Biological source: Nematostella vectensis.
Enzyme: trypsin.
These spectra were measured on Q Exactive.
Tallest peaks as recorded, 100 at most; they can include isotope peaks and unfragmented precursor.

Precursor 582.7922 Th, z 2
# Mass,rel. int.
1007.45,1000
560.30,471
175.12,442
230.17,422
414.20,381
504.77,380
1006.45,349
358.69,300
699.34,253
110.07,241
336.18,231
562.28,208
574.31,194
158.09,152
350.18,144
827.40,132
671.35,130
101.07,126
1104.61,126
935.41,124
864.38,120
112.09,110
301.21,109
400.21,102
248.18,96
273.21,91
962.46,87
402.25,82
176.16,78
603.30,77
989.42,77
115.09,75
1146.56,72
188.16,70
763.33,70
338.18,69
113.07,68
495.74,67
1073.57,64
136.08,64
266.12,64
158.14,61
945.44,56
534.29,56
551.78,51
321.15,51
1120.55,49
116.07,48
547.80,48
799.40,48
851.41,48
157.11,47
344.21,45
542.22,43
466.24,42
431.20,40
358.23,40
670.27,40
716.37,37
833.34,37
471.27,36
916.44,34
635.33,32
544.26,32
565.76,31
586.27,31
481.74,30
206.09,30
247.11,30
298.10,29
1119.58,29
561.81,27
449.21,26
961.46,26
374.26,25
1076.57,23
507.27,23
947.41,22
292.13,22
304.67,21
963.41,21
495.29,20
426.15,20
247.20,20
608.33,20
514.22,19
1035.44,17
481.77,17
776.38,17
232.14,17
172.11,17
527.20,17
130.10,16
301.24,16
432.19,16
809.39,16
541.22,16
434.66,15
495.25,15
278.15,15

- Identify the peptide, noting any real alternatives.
  [TMT6plex]-ATC[Carbamidomethyl]HQYR
Chance of being right: 99%
Runners-up: none

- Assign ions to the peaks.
  - y1+, 175.12
- y2+, 338.18
- y3+, 466.24
- y4+, 603.30
- y5+, 763.33
- y6+, 864.38
- b1+, 301.21
- b2+, 402.25
- b3+, 562.28
- b4+, 699.34
- b4++, 350.18
- b5+, 827.40
- b5++, 414.20
- b6++, 495.74
- y1-H2O+, 157.11
- y1-NH3+, 158.09
- y2-NH3+, 321.15
- y3-NH3+, 449.21
- y4-NH3+, 586.27
- b5-H2O+, 809.39
- a1+, 273.21
- a2+, 374.26
- a3+, 534.29
- a4+, 671.35
- a5+, 799.40
- int C[Carbamidomethyl]HQ, 426.15
- int TC[Carbamidomethyl]HQ, 527.20
- Imm-Q, 101.07
- Imm-H, 110.07
- Imm-R-NH3, 112.09
- Imm-Y, 136.08
- intact tag, 230.17

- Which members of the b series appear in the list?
  b1, b2, b3, b4, b5 and b6.

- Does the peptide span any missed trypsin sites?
  Missed cleavages: none.